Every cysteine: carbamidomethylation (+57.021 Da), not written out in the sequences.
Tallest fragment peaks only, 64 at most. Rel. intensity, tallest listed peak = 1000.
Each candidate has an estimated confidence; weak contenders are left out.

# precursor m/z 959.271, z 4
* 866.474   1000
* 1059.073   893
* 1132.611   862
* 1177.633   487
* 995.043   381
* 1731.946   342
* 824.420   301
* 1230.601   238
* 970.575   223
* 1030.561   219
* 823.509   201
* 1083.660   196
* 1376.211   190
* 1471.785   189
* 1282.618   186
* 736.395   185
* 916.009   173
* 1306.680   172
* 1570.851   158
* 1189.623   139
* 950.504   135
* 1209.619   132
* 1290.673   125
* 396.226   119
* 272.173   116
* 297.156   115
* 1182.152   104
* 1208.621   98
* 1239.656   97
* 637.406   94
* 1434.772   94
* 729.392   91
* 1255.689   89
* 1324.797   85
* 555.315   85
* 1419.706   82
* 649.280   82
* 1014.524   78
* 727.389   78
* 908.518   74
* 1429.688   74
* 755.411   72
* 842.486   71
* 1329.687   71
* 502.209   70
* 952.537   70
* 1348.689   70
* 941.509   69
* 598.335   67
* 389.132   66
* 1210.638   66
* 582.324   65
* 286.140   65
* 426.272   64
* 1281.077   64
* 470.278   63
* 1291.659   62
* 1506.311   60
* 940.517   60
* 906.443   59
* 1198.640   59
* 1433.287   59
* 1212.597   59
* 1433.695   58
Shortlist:
1) KIPAGAVSVFLGDTDVFGAASVPSLKEPQKPEQPTPR (prob. 99%)
Molecular formula: C173H277N45O53; Intensity explained: 75%; Source protein: WASH complex subunit 2C (WASHC2C, Q9Y4E1); Position in protein: 403-439; Precursor neutral mass: 3833.055 Da
Fragment annotation: y2 = 272.173, LGD internal = 286.140, PAGA internal = 297.156, GDTD internal = 389.132, PAGAV internal = 396.226, PSLK internal = 426.272, y4 = 470.278, PSLKE internal = 555.315, y5 = 598.335, b7 = 637.406, b15-H2O^2 = 727.389, b15^2 = 736.395, y21^3 = 755.411, b9 = 823.509, y7 = 824.420, y15^2 = 866.474, y16^2 = 916.009, b20-NH3^2 = 950.504, y8 = 952.537, b10 = 970.575, y18^2 = 995.043, y19^2 = 1030.561, y20^2 = 1059.073, b11 = 1083.660, y21^2 = 1132.611, y10 = 1177.633, y22^2 = 1182.152, y23^2 = 1239.656, y11 = 1306.680, y26^2 = 1376.211, y12 = 1434.772, b15 = 1471.785, b16 = 1570.851, y15 = 1731.946

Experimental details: Origin (species): Homo sapiens. The sample: material: cells; extract: anti-Flag immunoprecipitation. Digestion of the proteins employed trypsin. Spectra from Q Exactive HF, fragmentation method HCD.